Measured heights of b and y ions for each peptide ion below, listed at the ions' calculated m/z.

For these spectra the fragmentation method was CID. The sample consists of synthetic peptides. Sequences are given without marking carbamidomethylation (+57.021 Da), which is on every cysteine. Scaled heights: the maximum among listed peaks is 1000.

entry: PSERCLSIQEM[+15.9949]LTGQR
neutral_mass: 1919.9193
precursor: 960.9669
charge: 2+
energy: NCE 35
mz_values: [943.467,804.403,1200.568,721.366,912.441,830.383,1071.525,743.350,470.236,868.925,1178.583,1451.698,574.331,461.247,850.409,630.266,873.911,1291.667,1746.815,360.199,978.467,726.353,1347.603,1091.551,1460.687,1561.735,674.305,1618.756,546.279,303.178,314.135,646.337,536.266,472.237]
intensity_values: [1000,502,455,168,148,111,107,99,91,88,88,87,81,75,59,57,56,55,53,50,45,41,37,32,32,25,24,11,11,7,6,5,3,2]
ion: ["b8","y13 2+","b10","y6","y15 2+","b7","b9","b6","b4","y14 2+","y10","y12","y5","y4","y7","b5","b15 2+","y11","b15","y3","y8","y12 2+","b11","y9","b12","b13","b11 2+","b14","y9 2+","y2","b3","y11 2+","b9 2+","b8 2+"]

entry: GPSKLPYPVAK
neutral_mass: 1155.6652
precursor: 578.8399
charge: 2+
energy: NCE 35
mz_values: [674.387,550.329,483.293,787.471,414.271,370.208,1010.567,939.530,743.409,458.287,1002.598,242.114,242.150,915.566,501.803,218.150,505.787,420.734,470.269,317.218,840.461,372.208,394.239,289.171]
intensity_values: [1000,800,427,414,162,140,134,111,100,80,62,61,61,61,55,54,43,39,28,15,14,13,9,3]
ion: ["y6","y10 2+","b5","y7","y4","b4","b10","b9","b7","y8 2+","y9","b3","b5 2+","y8","y9 2+","y2","b10 2+","b8 2+","b9 2+","y3","b8","b7 2+","y7 2+","y5 2+"]

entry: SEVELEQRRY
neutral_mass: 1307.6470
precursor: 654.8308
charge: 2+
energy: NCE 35
mz_values: [546.793,432.738,564.294,622.342,217.082,445.193,338.182,316.150,971.479,558.277,687.320,611.315,751.385,815.378,494.283,497.259,376.196,864.469,1092.580,993.511,486.243]
intensity_values: [1000,352,312,173,153,97,81,73,73,50,23,16,16,15,14,12,11,8,4,2,1]
ion: ["y8 2+","y6 2+","b9 2+","y4","b2","b4","y2","b3","b8","b5","b6","y9 2+","y5","b7","y3","y7 2+","y5 2+","y6","y8","y7","b8 2+"]

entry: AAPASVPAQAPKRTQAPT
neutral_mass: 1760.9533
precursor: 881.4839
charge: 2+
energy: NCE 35
mz_values: [1265.696,810.447,633.352,898.510,773.428,969.548,682.886,726.402,801.458,737.910,673.363,497.272,311.171,845.965,1168.643,1097.606,1364.765,1451.797,864.457,1545.850,398.203,821.955,1245.706,793.420,1474.812,665.362,1522.834,1346.754,761.920,1089.605,584.825,549.307,594.325,961.510,288.155,1619.886,517.262,623.357,416.214,545.306,485.277,240.134,1690.923]
intensity_values: [1000,808,430,246,182,138,77,73,72,60,56,55,47,44,34,34,34,30,25,22,21,20,20,18,12,12,11,10,8,8,7,7,7,6,5,3,3,3,2,1,1,1,1]
ion: ["y12","y16 2+","y12 2+","y8","b16 2+","y9","y13 2+","y14 2+","y7","b15 2+","y6","b6","b4","y17 2+","y11","y10","y13","y14","b10","b16","b5","b17 2+","b13","b9","b15","b8","y15","b14","y15 2+","b12","y11 2+","y10 2+","b7","b11","y3","y16","y5","b13 2+","y4","b12 2+","y9 2+","b3","y17"]

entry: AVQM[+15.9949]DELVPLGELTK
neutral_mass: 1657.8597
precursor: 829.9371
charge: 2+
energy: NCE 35
mz_values: [757.445,902.429,856.514,744.884,803.360,969.598,547.309,1213.667,1098.641,1360.703,690.276,1112.566,561.234,1298.630,361.245,446.207,490.287,660.393,1411.714,1512.761,299.171,1169.587,999.482,794.419,248.160,680.855,1488.761,607.337,485.303,549.824,379.226]
intensity_values: [1000,505,165,163,130,67,44,44,37,36,31,27,22,19,16,14,12,10,10,9,8,6,4,4,4,3,2,2,1,1,1]
ion: ["y7","b8","y8","y13 2+","b7","y9","y5","y11","y10","y12","b6","b10","b5","b12","y3","b4","y4","y6","b13","b14","b3","b11","b9","y14 2+","y2","y12 2+","y13","y11 2+","y9 2+","y10 2+","y7 2+"]

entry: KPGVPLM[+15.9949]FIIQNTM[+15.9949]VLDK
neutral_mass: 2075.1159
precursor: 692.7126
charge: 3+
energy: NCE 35
mz_values: [965.512,964.477,621.328,382.245,836.418,677.881,474.292,539.284,907.999,1077.561,669.360,851.457,620.860,556.830,722.375,801.923,500.288,728.405,999.570,847.946,262.140,1112.654,375.224,592.382,897.481,886.486,482.742,974.518,370.212,226.155,739.417,799.420,418.713,1240.712,311.167,479.298,240.152,283.176,1190.645,1354.755,1337.713]
intensity_values: [1000,819,772,719,666,642,631,602,551,519,497,483,434,432,414,413,396,370,339,320,291,284,279,273,238,200,198,198,194,168,149,120,107,106,97,79,53,50,34,13,8]
ion: ["b17 2+","y8","y5","b4","y7","b12 2+","y4","y9 2+","b16 2+","y9","y11 2+","b15 2+","b11 2+","b10 2+","y6","b14 2+","b9 2+","b13 2+","b9","y14 2+","y2","b10","y3","b6","y15 2+","b8","y8 2+","y17 2+","b7 2+","b2","b7","y13 2+","y7 2+","b11","y5 2+","b5","b5 2+","b3","y10","b12","y11"]

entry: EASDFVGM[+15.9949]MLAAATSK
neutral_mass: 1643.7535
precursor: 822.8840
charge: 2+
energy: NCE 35
mz_values: [996.485,1095.554,548.280,548.304,477.267,649.283,792.428,406.230,661.388,335.193,939.464,722.844,1097.464,1310.576,1168.501,1239.538,1242.622,550.214,621.815,984.380,1357.649,403.146,1411.623,706.304,853.340,758.363,679.328,1444.681,1498.655,234.145,288.119,470.236,1515.718]
intensity_values: [1000,295,213,213,160,143,137,116,108,98,95,84,84,77,74,74,72,52,51,35,28,26,24,23,23,14,13,12,8,8,5,3,1]
ion: ["y10","y11","y11 2+","y6","y5","b6","y8","y4","y7","y3","y9","y14 2+","b10","b13","b11","b12","y12","b5","y12 2+","b9","y13","b4","b14","b7","b8","y15 2+","y13 2+","y14","b15","y2","b3","y9 2+","y15"]

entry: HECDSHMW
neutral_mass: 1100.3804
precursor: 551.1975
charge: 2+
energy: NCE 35
mz_values: [383.632,542.166,449.153,766.257,336.138,835.286,560.229,897.298,964.329,205.097,267.109,629.198,473.197,675.255,482.668,338.131,427.139,315.103]
intensity_values: [1000,977,654,571,250,202,136,123,123,116,103,71,25,22,14,13,13,1]
ion: ["b6 2+","b4","b7 2+","b6","y2","y6","y4","b7","y7","y1","b2","b5","y3","y5","y7 2+","y5 2+","b3","b5 2+"]

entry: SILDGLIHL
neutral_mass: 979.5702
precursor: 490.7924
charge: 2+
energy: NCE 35
mz_values: [780.461,201.123,667.377,425.245,390.734,552.350,314.207,382.245,269.161,429.234,599.340,849.483,712.424,447.276,334.192,495.329,248.168,486.256]
intensity_values: [1000,328,265,176,122,120,101,101,90,81,58,55,40,25,6,3,1,1]
ion: ["y7","b2","y6","b8 2+","y7 2+","y5","b3","y3","y2","b4","b6","b8","b7","y8 2+","y6 2+","y4","y4 2+","b5"]

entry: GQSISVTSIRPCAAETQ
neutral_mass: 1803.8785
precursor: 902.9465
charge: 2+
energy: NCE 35
mz_values: [1029.569,932.425,776.324,1233.589,1132.542,1419.690,829.912,1557.769,1428.726,1045.510,810.406,873.468,1357.689,1332.658,779.388,1286.652,572.304,766.891,673.352,714.867,519.241,448.204,386.203,1658.817,760.384,377.167,874.436,679.272,679.348,1619.806,473.235,710.348,1126.621,617.298,273.119,523.258,515.288]
intensity_values: [1000,945,882,542,440,320,270,214,195,177,142,131,118,118,69,53,51,49,46,41,35,34,33,27,26,20,20,14,14,14,12,11,8,8,4,2,1]
ion: ["b10","y8","y7","y11","y10","y13","b16 2+","b15","b14","y9","y15 2+","b9","b13","y12","b15 2+","b12","b6","y14 2+","b7","b14 2+","y5","y4","b4","b16","b8","y3","y16 2+","y6","b13 2+","y15","b5","y13 2+","b11","y11 2+","b3","y9 2+","b10 2+"]

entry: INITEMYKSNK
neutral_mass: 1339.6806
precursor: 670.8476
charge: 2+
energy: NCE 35
mz_values: [1000.477,639.346,614.306,899.429,1113.561,770.387,557.284,228.134,348.188,476.283,571.309,865.412,1194.582,497.257,341.218,442.266,1080.539,261.156,702.349,993.507,500.742,385.697,450.218,1227.604,320.177]
intensity_values: [1000,806,650,516,497,490,444,413,314,210,202,167,156,128,128,122,90,84,66,59,52,31,13,7,4]
ion: ["y8","y5","y10 2+","y7","y9","y6","y9 2+","b2","y3","y4","b5","b7","b10","b8 2+","b3","b4","b9","y2","b6","b8","y8 2+","y6 2+","y7 2+","y10","y5 2+"]